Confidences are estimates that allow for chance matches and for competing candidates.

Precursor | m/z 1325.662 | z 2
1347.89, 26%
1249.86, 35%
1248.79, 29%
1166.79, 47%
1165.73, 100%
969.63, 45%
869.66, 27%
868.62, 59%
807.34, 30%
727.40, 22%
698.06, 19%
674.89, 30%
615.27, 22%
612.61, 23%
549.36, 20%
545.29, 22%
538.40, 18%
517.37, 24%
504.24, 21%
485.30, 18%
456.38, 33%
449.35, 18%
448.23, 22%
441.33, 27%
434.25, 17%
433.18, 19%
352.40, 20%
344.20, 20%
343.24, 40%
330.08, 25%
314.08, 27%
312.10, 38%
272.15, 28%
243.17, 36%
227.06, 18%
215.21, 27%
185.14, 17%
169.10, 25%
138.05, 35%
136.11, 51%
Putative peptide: no confident match
Precursor neutral mass: 2649.309 Da

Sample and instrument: The sample was taken from Mus musculus. These spectra were measured on Orbitrap Fusion Lumos. Expect fragment mass errors of up to 0.5 m/z.